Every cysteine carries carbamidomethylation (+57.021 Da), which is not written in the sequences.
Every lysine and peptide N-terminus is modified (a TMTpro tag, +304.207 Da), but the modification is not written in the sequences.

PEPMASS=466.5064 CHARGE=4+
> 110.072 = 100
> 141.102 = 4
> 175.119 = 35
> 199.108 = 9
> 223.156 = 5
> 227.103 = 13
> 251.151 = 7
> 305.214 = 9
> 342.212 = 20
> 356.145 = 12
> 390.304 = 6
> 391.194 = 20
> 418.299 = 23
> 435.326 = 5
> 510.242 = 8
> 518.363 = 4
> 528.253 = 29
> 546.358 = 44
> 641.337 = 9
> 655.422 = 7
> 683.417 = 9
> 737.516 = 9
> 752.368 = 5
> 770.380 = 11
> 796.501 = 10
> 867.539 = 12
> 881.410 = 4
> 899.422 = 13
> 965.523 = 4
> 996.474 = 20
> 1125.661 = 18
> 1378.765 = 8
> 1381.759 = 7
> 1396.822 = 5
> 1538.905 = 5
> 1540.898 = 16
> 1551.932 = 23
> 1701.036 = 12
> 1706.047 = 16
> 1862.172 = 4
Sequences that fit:
1. LQHLAPEELHTDR | 99%
Mods: only the fixed ones; Formula: C75[13C]7H132N22[15N]2O25; Calculated monoisotopic mass: 1861.9971 Da; Mass error: -0.3 ppm; Explained intensity: 77%; Backbone bonds with an ion: 11 of 12; Protein match: Transforming acidic coiled-coil-containing protein 2 (TACC2, O95359); Residues: 1808-1820; Taxon: Homo sapiens; Neutral mass: 1861.996 Da
Matched peaks: y1 175.119; y3 391.194; y4 528.253; y5 641.337; y6 770.380; y7 899.422; y8 996.474; b1 418.299; b2 546.358; b3 683.417; b3^2 342.212; b4 796.501; b5 867.539; y4-H2O 510.242; y6-H2O 752.368; y7-H2O 881.410; a1 390.304; a2 518.363; a3 655.422; PE-CO internal 199.108; HL-CO internal 223.156; PE internal 227.103; HL internal 251.151; PEE internal 356.145; imm H 110.072; cleaved tag 305.214

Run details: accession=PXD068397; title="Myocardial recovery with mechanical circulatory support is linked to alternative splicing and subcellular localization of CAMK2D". Sample organism: Homo sapiens. Protease for the digest: trypsin. Mass spectrometer: Q Exactive HF-X. Fragment peaks have been charge-reduced to 1+ wherever their charge could be determined.